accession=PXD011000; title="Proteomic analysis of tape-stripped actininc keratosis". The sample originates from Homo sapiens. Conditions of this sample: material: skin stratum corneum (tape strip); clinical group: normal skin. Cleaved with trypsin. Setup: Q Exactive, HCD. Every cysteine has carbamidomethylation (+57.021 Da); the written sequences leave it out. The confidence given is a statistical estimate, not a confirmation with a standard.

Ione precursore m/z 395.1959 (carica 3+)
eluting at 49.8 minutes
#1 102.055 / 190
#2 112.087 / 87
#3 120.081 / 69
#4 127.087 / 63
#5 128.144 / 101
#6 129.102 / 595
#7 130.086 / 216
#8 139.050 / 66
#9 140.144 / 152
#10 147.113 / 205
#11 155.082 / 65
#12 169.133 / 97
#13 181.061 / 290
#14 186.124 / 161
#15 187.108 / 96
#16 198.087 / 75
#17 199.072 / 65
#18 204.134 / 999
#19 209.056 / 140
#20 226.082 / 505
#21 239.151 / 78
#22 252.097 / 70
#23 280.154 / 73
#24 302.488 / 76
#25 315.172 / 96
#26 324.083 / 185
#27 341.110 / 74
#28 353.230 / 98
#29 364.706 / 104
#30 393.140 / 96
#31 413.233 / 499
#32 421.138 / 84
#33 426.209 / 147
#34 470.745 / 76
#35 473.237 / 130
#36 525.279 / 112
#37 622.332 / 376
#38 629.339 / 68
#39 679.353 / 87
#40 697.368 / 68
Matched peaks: 147.11 (y1 +K), 204.13 (y2 +G), 473.24 (y5 +GPD), 629.34 (y6 +R), 315.17 (y6^2), 364.71 (y7^2 +V), 413.23 (y8^2 +P), 470.75 (y9^2 +D), 129.10 (y1-H2O), 130.09 (y1-NH3), 186.12 (y2-H2O), 187.11 (y2-NH3), 226.08 (b2-H2O), 341.11 (b3-H2O), 102.06 (a1), 127.09 (internal GP-CO), 155.08 (internal GP), 353.23 (internal PVR), 426.21 (internal RGPD), 622.33 (internal PVRGPD), 112.09 (imm(R-NH3))
ID: ENDPVRGPDGK - 0.99
Elemental formula: C48H78N16O19; Monoisotopic mass: 1182.5629 Da; Explained intensity: 71%; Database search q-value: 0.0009; Neutral mass: 1182.566 Da